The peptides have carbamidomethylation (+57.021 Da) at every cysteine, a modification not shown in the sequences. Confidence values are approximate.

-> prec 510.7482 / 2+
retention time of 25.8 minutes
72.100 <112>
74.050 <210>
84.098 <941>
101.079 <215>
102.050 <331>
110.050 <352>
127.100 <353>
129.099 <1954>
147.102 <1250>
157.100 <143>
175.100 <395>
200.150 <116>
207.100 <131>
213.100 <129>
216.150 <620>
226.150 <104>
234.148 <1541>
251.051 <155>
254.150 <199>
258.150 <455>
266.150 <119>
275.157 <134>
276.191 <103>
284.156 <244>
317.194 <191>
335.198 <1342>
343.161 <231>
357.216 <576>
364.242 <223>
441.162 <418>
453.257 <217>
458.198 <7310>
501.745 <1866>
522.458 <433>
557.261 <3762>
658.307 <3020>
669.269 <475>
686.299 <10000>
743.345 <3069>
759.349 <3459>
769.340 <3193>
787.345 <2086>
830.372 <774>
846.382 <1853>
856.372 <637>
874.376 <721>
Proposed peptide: RGEDVETSK (almost certain, 99%)
Calculated mass: 1019.4884 Da
Mass error: -6.4 ppm
Intensity explained: 78%
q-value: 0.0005
Taxon: Homo sapiens
Neutral mass: 1019.482 Da
Order taken from the database: R1-D4
Annotation: 129.099: y(1)-H2O, 234.148: y(2), 335.198: y(3), 441.162: b(4)-NH3, 458.198: b(4), 501.745: p-H2O++, 557.261: b(5), 658.307: a(6), 669.269: b(6)-NH3, 686.299: b(6), 759.349: a(7), 769.340: b(7)-H2O, 787.345: b(7), 846.382: y(8)-H2O, 856.372: b(8)-H2O, 874.376: b(8)

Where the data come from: Origin (species): Homo sapiens. The sample: material: skin tissue, formalin-fixed paraffin-embedded, laser-capture microdissected; clinical group: cutaneous squamous cell carcinoma tumor. Enzyme used for proteolysis: trypsin. The data come from LTQ Orbitrap.